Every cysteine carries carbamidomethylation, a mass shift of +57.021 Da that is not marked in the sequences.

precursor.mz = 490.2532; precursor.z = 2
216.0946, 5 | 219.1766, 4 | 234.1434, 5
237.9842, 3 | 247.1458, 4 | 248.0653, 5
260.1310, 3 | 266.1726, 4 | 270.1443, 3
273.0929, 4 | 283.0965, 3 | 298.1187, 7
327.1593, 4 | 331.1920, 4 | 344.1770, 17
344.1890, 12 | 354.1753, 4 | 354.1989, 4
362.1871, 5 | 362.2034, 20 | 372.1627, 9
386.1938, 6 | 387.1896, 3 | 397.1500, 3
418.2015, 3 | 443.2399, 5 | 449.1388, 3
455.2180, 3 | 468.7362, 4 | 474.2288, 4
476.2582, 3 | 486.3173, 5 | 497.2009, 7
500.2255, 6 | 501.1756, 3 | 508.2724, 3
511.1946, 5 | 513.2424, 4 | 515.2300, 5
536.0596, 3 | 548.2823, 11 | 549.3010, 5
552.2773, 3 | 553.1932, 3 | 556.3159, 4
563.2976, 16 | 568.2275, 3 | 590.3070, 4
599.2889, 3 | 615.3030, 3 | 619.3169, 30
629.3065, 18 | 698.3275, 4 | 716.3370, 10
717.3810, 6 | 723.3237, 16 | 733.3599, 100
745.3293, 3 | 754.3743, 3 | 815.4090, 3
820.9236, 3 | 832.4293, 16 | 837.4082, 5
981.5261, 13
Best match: FVNAWQSK
Probability: 99%
PTMs: none; Formula: C46H66N12O12; Calculated mass: 978.4923 Da; Explained intensity: 46%; Bond coverage: 6 of 7; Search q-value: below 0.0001; Protein's organism: Schizosaccharomyces pombe
Labelled peaks: 234.14 y2 +SK; 362.20 y3 +Q; 548.28 y4 +W; 619.32 y5 +A; 733.36 y6 +N; 832.43 y7 +V; 247.15 b2 +FV; 344.19 y3-H2O; 716.34 y6-NH3; 815.41 y7-NH3; 372.16 int(NAW); 500.23 int(NAWQ)

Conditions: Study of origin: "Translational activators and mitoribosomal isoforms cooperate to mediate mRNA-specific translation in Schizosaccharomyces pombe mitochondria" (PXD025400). Sample: Schizosaccharomyces pombe 927. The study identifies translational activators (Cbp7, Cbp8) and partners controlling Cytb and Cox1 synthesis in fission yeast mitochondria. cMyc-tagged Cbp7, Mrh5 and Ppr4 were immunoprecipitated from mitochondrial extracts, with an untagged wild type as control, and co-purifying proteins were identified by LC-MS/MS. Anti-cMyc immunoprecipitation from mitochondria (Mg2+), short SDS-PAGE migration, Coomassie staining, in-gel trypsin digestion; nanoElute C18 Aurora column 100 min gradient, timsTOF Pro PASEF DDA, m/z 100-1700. The sample: material: mitochondria; extract: anti-cMyc immunoprecipitate. Digest: trypsin. Acquired on timsTOF Pro.